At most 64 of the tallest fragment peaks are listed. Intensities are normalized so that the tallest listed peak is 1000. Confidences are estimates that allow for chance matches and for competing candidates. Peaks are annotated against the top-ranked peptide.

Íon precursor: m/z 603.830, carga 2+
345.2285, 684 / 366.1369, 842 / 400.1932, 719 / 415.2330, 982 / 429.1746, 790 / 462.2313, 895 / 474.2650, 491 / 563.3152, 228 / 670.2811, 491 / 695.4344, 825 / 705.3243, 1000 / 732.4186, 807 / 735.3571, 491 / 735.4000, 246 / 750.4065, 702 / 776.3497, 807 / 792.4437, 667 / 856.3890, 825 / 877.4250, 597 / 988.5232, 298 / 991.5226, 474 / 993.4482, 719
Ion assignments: 735.4000: y6 | 792.4437: y7 | 415.2330: b4
First choice: MAVLGLM(+15.99)NTLK
Confidence: 55%
Neutral mass: 1205.645 Da

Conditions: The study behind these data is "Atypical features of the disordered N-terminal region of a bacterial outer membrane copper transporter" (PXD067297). Taxon: Caulobacter vibrioides NA1000. Sample conditions: strain: NA1000; medium: PYE. The proteins were cleaved with trypsin. The experiment used timsTOF Pro as its mass spectrometer.